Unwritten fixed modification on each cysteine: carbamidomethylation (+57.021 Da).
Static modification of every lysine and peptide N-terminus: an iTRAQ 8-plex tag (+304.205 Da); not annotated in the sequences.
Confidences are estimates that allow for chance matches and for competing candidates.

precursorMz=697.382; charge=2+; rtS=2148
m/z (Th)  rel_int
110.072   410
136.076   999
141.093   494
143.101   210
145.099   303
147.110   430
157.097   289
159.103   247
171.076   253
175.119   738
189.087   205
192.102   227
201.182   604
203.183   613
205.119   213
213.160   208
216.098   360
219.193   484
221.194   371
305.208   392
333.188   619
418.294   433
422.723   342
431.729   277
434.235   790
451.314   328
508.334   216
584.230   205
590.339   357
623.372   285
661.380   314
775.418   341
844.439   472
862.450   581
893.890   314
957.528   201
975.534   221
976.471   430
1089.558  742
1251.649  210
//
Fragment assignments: 175.119 [y1], 418.294 [b1], 434.235 [y4], 661.380 [b3], 976.471 [y9]
Putative IDs:
1) INELADSATR	90%
Calculated mass: 1392.7516 Da; Explained intensity: 17%; Bond coverage: 4 of 9; Order not fixed by the main ion series: N2-E3, L4-D6, S7-T9

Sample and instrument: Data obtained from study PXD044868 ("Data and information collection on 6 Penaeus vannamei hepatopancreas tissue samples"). Organism of origin: Penaeus vannamei. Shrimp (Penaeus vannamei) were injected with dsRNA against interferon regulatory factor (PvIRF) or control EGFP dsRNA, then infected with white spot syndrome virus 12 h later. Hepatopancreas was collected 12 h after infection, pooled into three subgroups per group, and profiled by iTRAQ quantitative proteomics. The sample: material: hepatopancreas; treatment: white spot syndrome virus infection; time: 12 h post infection. Digested with trypsin. MS used: Q Exactive HF.